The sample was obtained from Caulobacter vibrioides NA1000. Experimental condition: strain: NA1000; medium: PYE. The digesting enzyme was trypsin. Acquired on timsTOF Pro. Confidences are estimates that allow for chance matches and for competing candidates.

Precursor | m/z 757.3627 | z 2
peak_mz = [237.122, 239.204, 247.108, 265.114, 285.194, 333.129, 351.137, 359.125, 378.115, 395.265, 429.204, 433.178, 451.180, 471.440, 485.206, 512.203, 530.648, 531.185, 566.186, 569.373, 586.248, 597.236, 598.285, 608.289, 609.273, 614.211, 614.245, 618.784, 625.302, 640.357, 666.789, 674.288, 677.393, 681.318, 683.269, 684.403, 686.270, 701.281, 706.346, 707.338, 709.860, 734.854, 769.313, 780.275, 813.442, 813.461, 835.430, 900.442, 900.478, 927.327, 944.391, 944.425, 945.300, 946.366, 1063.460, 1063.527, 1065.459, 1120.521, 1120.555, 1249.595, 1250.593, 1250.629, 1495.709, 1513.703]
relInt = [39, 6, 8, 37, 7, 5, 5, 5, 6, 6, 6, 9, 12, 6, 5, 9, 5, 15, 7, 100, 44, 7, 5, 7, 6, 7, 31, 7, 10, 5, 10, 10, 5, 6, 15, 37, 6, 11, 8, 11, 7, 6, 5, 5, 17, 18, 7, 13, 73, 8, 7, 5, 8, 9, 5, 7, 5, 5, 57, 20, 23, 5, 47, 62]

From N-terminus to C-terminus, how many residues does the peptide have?
It contains 13 residues.

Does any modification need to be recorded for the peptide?
No modification to report.

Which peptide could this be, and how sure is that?
* TYEGYSEDPAIIR, probability 99%

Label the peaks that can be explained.
y5 at 569.373, y6 at 684.403, y7 at 813.442, y8 at 900.478, y9 at 1063.527, y10 at 1120.555, y11 at 1249.595, y11^2 at 625.302, b2 at 265.114, b4 at 451.180, b5 at 614.245, b6 at 701.281, b2-H2O at 247.108, b4-H2O at 433.178, b6-H2O at 683.269, b8-H2O at 927.327, a2 at 237.122, a5 at 586.248, parent at 1513.703, int PAII at 395.265, y11 iso1 at 1250.593

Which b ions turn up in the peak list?
b2, b4, b5 and b6.

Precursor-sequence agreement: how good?
The theoretical value, m/z 757.3621, yields a relative error of +0.8 ppm.

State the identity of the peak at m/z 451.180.
The peak at m/z 451.180 is assigned to b4, which represents the first 4 residues (TYEG), charge 1+.